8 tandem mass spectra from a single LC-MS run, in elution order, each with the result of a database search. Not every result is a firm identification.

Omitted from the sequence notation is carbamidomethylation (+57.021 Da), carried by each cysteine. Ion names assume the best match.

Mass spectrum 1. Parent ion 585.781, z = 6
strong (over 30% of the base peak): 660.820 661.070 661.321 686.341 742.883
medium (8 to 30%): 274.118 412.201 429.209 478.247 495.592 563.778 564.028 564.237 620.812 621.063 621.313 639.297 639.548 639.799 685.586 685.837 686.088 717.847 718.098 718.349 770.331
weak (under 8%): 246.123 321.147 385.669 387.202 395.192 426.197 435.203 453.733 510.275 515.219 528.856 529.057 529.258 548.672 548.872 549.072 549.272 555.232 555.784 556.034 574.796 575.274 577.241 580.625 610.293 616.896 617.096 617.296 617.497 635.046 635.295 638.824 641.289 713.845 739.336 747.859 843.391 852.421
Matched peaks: {"478.247": "y8++", "429.209": "b4", "641.289": "b6", "770.331": "b7", "575.274": "y10-H2O++"}
Plausible peptides:
#1 VQSNPDEVCPAGWKPGDKTM[Oxidation]KPDPKGSKEYF via the M+1 peak (confidence 0.55)
#2 none of these (confidence 0.45)

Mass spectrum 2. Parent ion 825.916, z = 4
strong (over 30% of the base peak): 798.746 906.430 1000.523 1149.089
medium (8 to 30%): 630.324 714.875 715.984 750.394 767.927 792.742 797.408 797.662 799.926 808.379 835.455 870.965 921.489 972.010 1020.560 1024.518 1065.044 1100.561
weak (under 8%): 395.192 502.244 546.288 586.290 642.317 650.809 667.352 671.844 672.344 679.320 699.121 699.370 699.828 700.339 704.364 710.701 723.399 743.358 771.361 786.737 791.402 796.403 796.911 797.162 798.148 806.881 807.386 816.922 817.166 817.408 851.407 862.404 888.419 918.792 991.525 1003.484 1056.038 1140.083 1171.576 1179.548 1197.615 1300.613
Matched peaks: {"546.288": "y4", "817.408": "y6", "714.875": "y12++", "750.394": "y13++", "799.926": "y14++", "870.965": "y16++", "921.489": "y17++", "972.010": "y18++", "1000.523": "y19++", "667.352": "y19+++", "1065.044": "y20++", "1100.561": "y21++", "1149.089": "y22++", "1197.615": "y23++", "798.746": "y23+++", "1024.518": "y29+++", "796.911": "y30++++", "906.430": "b8", "1003.484": "b9", "502.244": "b9++", "1171.576": "b11", "586.290": "b11++", "1300.613": "b12", "650.809": "b12++", "679.320": "b13++", "851.407": "b17++", "918.792": "b27+++", "991.525": "y19-H2O++", "1056.038": "y20-H2O++", "1140.083": "y22-H2O++", "888.419": "b8-H2O", "771.361": "b15-H2O++", "806.881": "b16-H2O++", "395.192": "int. PPAE", "797.162": "y30++++ isotope", "797.408": "y30++++ 2nd isotope", "797.662": "y30++++ 3rd isotope", "807.386": "b16-H2O++ isotope"}
Plausible peptides:
#1 DLYDRATAPPAEGTTAAVAGKSLPERDREEL via the M+1 peak (confidence 0.99)
Monoisotopic mass: 3298.6430 Da; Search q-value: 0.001

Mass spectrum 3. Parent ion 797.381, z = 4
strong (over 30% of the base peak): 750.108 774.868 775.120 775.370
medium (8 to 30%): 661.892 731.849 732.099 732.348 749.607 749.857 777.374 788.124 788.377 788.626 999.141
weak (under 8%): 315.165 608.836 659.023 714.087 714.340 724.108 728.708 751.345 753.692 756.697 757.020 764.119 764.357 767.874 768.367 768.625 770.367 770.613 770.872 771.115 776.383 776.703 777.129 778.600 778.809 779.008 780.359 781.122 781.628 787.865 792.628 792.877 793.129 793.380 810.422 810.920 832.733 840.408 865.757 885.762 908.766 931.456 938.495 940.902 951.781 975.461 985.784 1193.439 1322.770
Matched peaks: none
Plausible peptides: unidentified

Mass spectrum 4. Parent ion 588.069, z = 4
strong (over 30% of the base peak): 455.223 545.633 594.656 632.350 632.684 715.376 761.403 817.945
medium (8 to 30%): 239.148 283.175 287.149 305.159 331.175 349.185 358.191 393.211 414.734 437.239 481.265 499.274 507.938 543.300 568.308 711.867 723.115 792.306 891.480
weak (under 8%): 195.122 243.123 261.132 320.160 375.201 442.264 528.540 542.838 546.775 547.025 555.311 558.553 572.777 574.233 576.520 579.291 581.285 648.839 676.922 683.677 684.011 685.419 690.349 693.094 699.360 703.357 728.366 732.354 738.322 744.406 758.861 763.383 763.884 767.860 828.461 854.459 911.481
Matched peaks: {"455.223": "y4", "568.308": "y5", "715.376": "y6", "358.191": "y6++", "828.461": "y7", "414.734": "y7++", "711.867": "b14++", "761.403": "b15++", "507.938": "b15+++", "817.945": "b16++", "545.633": "b16+++", "891.480": "b17++", "594.656": "b17+++", "632.350": "b18+++", "349.185": "y6-H2O++", "703.357": "b14-NH3++", "283.175": "int. KPG", "632.684": "b18+++ isotope"}
Plausible peptides:
#1 AGRVEQGVVKPGDEVIFLPTHT (confidence 0.60)
#2 none of these (confidence 0.40)

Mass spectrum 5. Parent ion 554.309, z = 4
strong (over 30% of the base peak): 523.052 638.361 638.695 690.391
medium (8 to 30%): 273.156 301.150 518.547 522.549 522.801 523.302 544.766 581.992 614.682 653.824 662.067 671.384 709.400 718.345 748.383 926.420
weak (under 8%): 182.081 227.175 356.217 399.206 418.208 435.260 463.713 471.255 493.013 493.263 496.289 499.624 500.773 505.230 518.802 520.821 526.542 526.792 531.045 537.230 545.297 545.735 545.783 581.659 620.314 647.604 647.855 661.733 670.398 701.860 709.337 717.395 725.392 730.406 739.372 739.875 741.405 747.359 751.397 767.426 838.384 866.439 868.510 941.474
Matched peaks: {"701.860": "y13++", "751.397": "y14++", "581.659": "y16+++", "614.682": "y17+++", "638.361": "y18+++", "671.384": "y19+++", "690.391": "y20+++", "709.400": "y21+++", "301.150": "b4", "471.255": "b6", "647.855": "b15-NH3++", "273.156": "a4", "581.992": "y16+++ isotope", "638.695": "y18+++ isotope"}
Plausible peptides:
#1 SGGVAVIKVGAATEAELEDRKL via the M+1 peak (confidence 0.90)
Monoisotopic mass: 2212.2063 Da; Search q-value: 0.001

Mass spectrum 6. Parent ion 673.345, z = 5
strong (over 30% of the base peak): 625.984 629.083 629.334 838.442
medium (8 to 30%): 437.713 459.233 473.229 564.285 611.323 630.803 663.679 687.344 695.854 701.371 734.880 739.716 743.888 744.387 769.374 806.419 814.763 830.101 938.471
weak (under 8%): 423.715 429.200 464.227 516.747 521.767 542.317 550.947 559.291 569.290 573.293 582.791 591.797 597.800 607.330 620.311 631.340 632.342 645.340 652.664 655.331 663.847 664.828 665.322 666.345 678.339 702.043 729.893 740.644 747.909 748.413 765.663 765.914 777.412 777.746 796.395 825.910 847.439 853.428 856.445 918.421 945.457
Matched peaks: {"631.340": "y11++", "695.854": "y12++", "769.374": "y13++", "825.910": "y14++", "550.947": "y14+++", "938.471": "y16++", "625.984": "y16+++", "663.679": "y17+++", "701.371": "y18+++", "739.716": "y19+++", "777.412": "y20+++", "806.419": "y21+++", "830.101": "y22+++", "437.713": "b8++", "945.457": "b9", "473.229": "b9++", "516.747": "b10++", "573.293": "b11++", "630.803": "b12++", "687.344": "b13++", "743.888": "b14++", "856.445": "b16++", "429.200": "b8-NH3++", "464.227": "b9-H2O++", "564.285": "b11-H2O++", "678.339": "b13-H2O++", "734.880": "b14-H2O++", "847.439": "b16-H2O++", "744.387": "b14++ isotope", "777.746": "y20+++ isotope"}
Plausible peptides:
#1 GSCVSRNIASLDLLPQLM[Oxidation]EGDASVEPKRRF via the M+1 peak (confidence 0.90)
Monoisotopic mass: 3360.6918 Da; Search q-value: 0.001

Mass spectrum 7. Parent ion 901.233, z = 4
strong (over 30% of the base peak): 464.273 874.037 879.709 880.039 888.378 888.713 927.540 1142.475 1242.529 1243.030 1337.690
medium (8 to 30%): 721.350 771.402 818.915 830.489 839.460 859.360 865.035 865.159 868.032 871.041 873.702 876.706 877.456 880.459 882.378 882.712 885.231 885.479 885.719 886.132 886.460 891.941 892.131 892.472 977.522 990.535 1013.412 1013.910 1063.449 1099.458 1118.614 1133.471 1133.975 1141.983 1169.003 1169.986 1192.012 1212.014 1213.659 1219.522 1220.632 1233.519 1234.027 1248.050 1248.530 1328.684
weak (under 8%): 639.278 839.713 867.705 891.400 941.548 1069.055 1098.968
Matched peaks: {"830.489": "y7", "927.540": "y8", "464.273": "y8++", "977.522": "b17++", "1337.690": "b24++", "892.131": "b24+++", "1328.684": "b24-H2O++", "892.472": "b24+++ isotope"}
Plausible peptides:
#1 M[Oxidation]TPEQAKLEGLIDEIIRGKGDYTVPPAIVRQF via the M+1 peak (confidence 0.60)
#2 none of these (confidence 0.40)

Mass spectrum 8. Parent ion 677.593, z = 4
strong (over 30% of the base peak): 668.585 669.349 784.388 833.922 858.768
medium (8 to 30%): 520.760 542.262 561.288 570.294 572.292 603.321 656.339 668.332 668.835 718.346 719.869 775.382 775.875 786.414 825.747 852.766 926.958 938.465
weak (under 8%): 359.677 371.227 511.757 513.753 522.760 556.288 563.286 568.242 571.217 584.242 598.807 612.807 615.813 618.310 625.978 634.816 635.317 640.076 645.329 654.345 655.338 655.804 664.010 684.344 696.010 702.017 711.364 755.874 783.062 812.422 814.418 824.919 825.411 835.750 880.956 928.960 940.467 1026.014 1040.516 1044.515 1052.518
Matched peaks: {"634.816": "y10++", "755.874": "y12++", "833.922": "y13++", "556.288": "y13+++", "542.262": "b4", "784.388": "b6", "1040.516": "b8", "520.760": "b8++", "598.807": "b9++", "719.869": "b11++", "824.919": "y13-H2O++", "825.411": "y13-NH3++", "511.757": "b8-H2O++", "711.364": "b11-NH3++", "775.382": "b12-NH3++", "635.317": "y10++ isotope"}
Plausible peptides:
#1 EQQRLEQQRLEQQQRHQAEML via the M+1 peak (confidence 0.90)
#2 IDGRDVPTWVEELLHDLDSRQVN via the M+1 peak (confidence 0.05)
Monoisotopic mass: 2705.3416 Da; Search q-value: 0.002

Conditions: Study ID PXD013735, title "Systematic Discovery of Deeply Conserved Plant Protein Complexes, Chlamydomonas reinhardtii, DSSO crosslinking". Derived from Chlamydomonas reinhardtii. Co-fractionation and crosslinking mass spectrometry to discover conserved protein complexes in Chlamydomonas reinhardtii. A native cell extract was separated by size exclusion chromatography. Each fraction was crosslinked with DSSO and digested with trypsin or chymotrypsin, and each digest was run twice. Recorded for this sample: run type: fraction series; strain: UTEX 90; material: whole-cell native extract; treatment: DSSO crosslinking (0.5 mM, 1 hour); extract: size exclusion chromatography fraction of native extract; fraction: SEC fraction 19. Proteolytic enzyme: chymotrypsin. Acquired on Orbitrap Fusion Lumos with CID.